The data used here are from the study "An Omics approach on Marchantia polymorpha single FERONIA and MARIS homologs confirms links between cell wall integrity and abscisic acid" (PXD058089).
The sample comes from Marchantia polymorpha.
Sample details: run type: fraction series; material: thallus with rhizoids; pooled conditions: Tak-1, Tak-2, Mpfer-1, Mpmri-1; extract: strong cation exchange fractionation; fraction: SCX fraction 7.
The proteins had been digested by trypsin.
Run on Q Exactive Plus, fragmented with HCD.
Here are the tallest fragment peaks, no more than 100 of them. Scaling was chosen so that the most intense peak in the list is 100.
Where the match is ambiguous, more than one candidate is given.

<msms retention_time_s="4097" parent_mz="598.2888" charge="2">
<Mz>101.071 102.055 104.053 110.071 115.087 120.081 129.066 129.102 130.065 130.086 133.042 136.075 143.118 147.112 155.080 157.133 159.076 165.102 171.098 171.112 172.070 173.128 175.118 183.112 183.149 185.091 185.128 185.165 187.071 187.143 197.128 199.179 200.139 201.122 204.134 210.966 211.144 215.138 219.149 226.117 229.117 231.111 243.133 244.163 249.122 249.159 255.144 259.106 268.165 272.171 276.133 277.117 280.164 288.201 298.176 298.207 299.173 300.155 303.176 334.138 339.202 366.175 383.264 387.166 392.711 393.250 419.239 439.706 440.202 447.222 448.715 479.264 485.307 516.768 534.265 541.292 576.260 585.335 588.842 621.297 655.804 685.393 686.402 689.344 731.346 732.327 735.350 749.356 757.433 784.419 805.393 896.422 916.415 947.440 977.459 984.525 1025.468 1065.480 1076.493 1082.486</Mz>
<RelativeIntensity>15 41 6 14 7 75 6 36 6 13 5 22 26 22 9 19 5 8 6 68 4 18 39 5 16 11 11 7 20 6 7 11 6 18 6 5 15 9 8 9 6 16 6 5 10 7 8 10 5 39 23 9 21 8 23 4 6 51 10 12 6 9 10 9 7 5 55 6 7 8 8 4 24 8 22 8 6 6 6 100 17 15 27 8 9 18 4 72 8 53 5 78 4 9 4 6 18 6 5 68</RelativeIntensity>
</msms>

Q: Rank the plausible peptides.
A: LGEFQSDFPR
Confidence: 99%

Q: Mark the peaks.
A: 621.297 is y5, 896.422 is y7, 120.081 is immonium F, 749.356 is y6, 1082.486 is y9, 171.112 is b2, 419.239 is y3, 300.155 is b3, 102.055 is immonium E, 175.118 is y1, 272.171 is y2, 143.118 is a2, 276.133 is internal FQ, 534.265 is y4, 187.071 is internal GE, 732.327 is y6-NH3, 1025.468 is y8, 101.071 is immonium Q, 334.138 is internal GEF, 249.122 is internal EF-CO, 259.106 is internal EF-H2O, 731.346 is y6-H2O, 366.175 is y6-H2O++, 277.117 is internal EF, 447.222 is b4, 448.715 is y7++, 255.144 is y2-NH3, 440.202 is y7-NH3++, 439.706 is y7-H2O++, 159.076 is internal GE-CO

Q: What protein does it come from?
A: carotenoid 9,10-dioxygenase (AXG93_4875s1080, A0A176WMU8), residues 477 to 486; number of other genes with the same peptide: 1.

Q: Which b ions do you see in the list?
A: b2, b3 and b4.

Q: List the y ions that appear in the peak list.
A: y1, y2, y3, y4, y5, y6, y7, y8 and y9.